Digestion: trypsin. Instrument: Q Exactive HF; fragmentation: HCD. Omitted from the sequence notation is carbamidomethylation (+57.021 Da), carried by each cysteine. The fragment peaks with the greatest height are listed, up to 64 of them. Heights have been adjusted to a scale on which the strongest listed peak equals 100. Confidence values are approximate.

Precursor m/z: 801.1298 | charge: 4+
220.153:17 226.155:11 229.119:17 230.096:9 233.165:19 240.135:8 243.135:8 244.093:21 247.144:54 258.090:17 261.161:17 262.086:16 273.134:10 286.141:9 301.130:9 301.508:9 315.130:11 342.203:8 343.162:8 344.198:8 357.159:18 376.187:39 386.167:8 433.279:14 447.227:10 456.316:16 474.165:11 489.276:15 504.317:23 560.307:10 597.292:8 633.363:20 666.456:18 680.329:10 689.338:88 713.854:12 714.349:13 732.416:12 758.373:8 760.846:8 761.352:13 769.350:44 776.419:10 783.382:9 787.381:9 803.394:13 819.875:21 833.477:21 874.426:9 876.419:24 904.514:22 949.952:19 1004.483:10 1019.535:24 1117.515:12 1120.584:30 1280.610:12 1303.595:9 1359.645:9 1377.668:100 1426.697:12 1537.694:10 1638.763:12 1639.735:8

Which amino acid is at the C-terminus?
Lysine (K).

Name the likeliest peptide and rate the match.
FVELAGDAAENWFLTCPCTDATVEAGTKK
Conf.: almost certain, 99%

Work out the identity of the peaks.
mz,ion
433.279,y4
504.317,y5 +A
633.363,y6 +E
732.416,y7 +V
833.477,y8 +T
904.514,y9 +A
1019.535,y10 +D
1120.584,y11 +T
1280.610,y12 +C
1377.668,y13 +P
689.338,y13²⁺
1537.694,y14 +C
769.350,y14²⁺
1638.763,y15 +T
819.875,y15²⁺
876.419,y16²⁺ +L
949.952,y17²⁺ +F
247.144,b2 +FV
376.187,b3 +E
489.276,b4 +L
560.307,b5 +A
803.394,b8 +GDA
874.426,b9 +A
1117.515,b11 +EN
1303.595,b12 +W
1359.645,y13-H2O
680.329,y13-H2O²⁺
760.846,y14-NH3²⁺
714.349,b7-H2O
229.119,internal VE
230.096,internal CP-CO
233.165,internal FL-CO
243.135,internal EL
244.093,internal EN
258.090,internal CP
261.161,internal FL
262.086,internal TC
273.134,internal NW-CO
301.130,internal NW
315.130,internal AEN
342.203,internal VEL
386.167,internal AAEN
474.165,internal PCTD
761.352,y14-NH3²⁺ isotope

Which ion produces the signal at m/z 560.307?
The annotation at m/z 560.307 is b5, which stands for the first 5 residues (FVELA), charge 1+.

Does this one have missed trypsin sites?
Cleavage was missed after K28, for a total of 1.